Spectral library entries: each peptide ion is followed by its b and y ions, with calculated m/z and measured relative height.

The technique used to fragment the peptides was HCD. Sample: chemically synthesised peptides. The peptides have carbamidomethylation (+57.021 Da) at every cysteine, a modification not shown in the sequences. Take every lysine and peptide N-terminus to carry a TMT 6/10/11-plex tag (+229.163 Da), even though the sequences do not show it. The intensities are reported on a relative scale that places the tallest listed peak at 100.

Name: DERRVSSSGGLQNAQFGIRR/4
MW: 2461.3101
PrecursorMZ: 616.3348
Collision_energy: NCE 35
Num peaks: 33
175.12 100 y1
324.70 8 y5++
345.20 92 b1
388.73 8 y6++
393.72 15 b4++
420.89 8 b10+++
424.25 15 y7++
458.58 8 b11+++
474.24 38 b2
481.27 8 y8++
501.27 31 b12+++
501.33 8 y4
530.29 23 b7++
539.28 38 b13+++
545.30 8 y9++
562.96 23 b14+++
602.32 15 b9++
630.34 15 b3
630.83 38 b10++
648.39 23 y5
658.86 8 y12++
663.70 46 y18+++
687.37 38 b11++
702.38 8 y13++
706.71 31 y19+++
745.89 8 y14++
751.40 31 b12++
763.41 46 b19+++
776.45 8 y6
789.41 15 y15++
808.42 23 b13++
838.95 15 y16++
843.94 15 b14++

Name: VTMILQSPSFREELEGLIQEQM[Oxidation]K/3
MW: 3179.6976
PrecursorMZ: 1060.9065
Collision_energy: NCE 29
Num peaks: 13
329.24 100 b1
376.28 100 y1
430.29 33 b2
561.33 33 b3
674.41 67 b4
787.49 33 b5
915.55 33 b6
995.53 67 b15++
1002.59 33 b7
1080.58 67 b17++
1191.66 33 y8
1265.67 33 b20++
1426.74 33 y22++

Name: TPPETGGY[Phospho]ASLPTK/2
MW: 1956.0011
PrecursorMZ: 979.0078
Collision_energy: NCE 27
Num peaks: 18
331.22 61 b1
376.28 7 y1
574.38 37 y3
654.37 7 b4
687.46 2 y4
755.41 3 b5
765.38 2 y12++
774.49 2 y5
812.44 2 b6
813.90 100 y13++
845.53 2 y6
1112.49 1 b8
1145.58 1 y8
1202.60 4 y9
1270.56 1 b10
1303.65 5 y10
1383.64 8 b11
1626.80 17 y13

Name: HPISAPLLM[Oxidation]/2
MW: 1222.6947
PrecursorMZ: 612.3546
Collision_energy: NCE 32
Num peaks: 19
166.05 58 y1
279.14 53 y2
332.70 5 b4++
367.23 52 b1
368.22 42 b5++
392.22 3 y3
416.75 47 b6++
464.28 5 b2
473.29 31 b7++
489.27 40 y4
529.83 4 b8++
560.31 4 y5
577.37 25 b3
664.40 29 b4
735.44 100 b5
832.49 6 b6
857.48 2 y8
945.57 72 b7
1058.66 28 b8

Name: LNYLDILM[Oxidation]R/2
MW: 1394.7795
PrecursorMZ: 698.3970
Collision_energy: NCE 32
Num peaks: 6
175.12 20 y1
343.25 20 b1
548.32 30 y4
848.47 100 b5
961.56 20 b6
1074.64 20 b7

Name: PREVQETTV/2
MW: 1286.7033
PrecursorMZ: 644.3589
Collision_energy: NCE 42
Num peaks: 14
118.09 16 y1
219.13 56 y2
320.18 1 y3
356.22 16 b4++
420.25 86 b5++
483.32 2 b2
484.77 100 b6++
535.30 38 b7++
585.82 10 b8++
612.37 32 b3
711.44 19 b4
839.49 20 b5
968.54 25 b6
1069.58 5 b7

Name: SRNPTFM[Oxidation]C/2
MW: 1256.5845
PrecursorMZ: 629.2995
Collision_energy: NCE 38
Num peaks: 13
179.05 85 y1
317.20 10 b1
326.08 45 y2
342.70 5 b4++
393.23 58 b5++
466.76 100 b6++
473.15 8 y3
473.30 19 b2
540.28 36 b7++
587.35 31 b3
671.25 21 y5
785.45 20 b5
932.52 26 b6

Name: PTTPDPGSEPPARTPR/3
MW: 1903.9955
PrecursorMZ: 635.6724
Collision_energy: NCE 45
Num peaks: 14
175.12 68 y1
272.17 22 y2
349.21 24 y6++
373.22 8 y3
397.74 100 y7++
428.27 37 b2
505.77 4 y9++
529.32 52 y4
534.28 7 y10++
582.81 59 y11++
741.40 92 b5
794.46 25 y7
895.47 5 b7
1164.61 9 y11

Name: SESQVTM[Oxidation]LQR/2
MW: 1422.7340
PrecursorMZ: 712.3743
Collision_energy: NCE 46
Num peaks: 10
175.12 100 y1
303.18 12 y2
317.20 21 b1
382.21 7 y6++
416.26 11 y3
446.24 34 b2
533.28 34 b3
661.34 64 b4
760.40 24 b5
861.45 12 b6

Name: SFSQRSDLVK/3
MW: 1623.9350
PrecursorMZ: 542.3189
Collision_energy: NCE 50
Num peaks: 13
317.20 70 b1
376.28 100 y1
418.23 8 b5++
461.75 2 b6++
464.27 67 b2
475.34 53 y2
519.26 47 b7++
551.30 57 b3
588.43 26 y3
679.36 24 b4
703.46 10 y4
790.49 13 y5
1037.52 7 b7

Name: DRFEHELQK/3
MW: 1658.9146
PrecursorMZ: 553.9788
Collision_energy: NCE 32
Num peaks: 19
251.15 17 b2++
324.69 5 b3++
345.20 16 b1
376.28 53 y1
389.21 78 b4++
442.26 20 y5++
457.74 41 b5++
504.33 67 y2
522.26 100 b6++
578.80 46 b7++
580.32 6 y7++
617.42 84 y3
642.83 41 b8++
658.37 16 y8++
746.46 42 y4
777.41 11 b4
883.52 36 y5
914.47 9 b5
1043.51 8 b6

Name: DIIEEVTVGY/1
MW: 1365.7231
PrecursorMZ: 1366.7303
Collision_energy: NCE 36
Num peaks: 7
345.20 62 b1
458.28 61 b2
571.37 44 b3
700.41 70 b4
829.45 100 b5
928.52 30 b6
1029.57 11 b7